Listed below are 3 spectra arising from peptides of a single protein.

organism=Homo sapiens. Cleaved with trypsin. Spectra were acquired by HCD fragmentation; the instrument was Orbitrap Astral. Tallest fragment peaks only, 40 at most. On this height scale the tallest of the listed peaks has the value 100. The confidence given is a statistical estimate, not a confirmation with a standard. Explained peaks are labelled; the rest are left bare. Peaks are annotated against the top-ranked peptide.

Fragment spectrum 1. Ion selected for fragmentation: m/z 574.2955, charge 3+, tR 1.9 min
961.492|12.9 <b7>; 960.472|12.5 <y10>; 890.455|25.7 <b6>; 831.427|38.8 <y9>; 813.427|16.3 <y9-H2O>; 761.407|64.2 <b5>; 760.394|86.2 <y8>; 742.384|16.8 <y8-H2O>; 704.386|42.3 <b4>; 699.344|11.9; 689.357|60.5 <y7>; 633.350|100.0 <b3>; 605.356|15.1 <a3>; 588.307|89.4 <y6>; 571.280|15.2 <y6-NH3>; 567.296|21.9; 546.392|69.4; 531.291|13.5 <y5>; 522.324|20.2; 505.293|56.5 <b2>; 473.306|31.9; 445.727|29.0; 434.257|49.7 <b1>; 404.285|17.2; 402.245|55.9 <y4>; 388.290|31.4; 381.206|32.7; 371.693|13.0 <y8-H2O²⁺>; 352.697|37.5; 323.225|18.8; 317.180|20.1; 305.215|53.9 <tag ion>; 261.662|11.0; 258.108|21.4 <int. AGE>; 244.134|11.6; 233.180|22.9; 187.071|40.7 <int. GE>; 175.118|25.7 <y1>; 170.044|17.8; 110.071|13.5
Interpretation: [TMTpro]-EAQAGEAATGEGGLR (0.99)

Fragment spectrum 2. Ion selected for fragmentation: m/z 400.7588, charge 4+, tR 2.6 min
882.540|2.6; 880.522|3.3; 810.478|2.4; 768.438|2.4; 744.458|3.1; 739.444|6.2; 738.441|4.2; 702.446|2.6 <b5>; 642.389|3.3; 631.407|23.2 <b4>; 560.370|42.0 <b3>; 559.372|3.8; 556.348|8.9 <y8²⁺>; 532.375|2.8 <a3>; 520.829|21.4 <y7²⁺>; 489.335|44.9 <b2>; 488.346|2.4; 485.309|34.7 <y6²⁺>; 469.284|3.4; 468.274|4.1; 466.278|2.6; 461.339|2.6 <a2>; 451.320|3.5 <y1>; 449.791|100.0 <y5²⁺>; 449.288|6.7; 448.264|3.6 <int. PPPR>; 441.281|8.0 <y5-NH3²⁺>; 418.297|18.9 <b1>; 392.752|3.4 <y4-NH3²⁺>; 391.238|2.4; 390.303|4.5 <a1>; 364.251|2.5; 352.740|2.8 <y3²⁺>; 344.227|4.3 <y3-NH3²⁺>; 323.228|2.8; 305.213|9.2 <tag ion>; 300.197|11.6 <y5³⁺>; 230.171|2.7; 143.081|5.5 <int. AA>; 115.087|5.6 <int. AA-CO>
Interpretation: [TMTpro]-LAAAAPPPRK[TMTpro] (0.99)

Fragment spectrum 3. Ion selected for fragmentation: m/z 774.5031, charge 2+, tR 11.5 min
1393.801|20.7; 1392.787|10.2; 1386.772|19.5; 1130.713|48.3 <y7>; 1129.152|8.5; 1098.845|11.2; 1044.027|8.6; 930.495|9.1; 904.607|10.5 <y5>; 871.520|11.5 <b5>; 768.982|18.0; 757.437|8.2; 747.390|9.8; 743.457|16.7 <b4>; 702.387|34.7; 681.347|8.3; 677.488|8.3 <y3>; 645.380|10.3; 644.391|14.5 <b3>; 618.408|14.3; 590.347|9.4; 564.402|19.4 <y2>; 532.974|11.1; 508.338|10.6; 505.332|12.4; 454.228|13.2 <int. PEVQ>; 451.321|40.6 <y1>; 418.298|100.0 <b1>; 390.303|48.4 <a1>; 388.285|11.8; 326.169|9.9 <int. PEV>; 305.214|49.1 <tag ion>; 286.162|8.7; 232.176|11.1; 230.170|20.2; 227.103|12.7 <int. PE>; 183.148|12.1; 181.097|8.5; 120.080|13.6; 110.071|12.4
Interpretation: [TMTpro]-LPEVQLLK[TMTpro] (0.99)

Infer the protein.
Periaxin (PRX, Q9BXM0).

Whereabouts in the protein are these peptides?
LAAAAPPPRK (207-216), LPEVQLLK (517-524), EAQAGEAATGEGGLR (1230-1244).

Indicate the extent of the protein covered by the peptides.
The covered part amounts to 33 of 1461 residues (2%).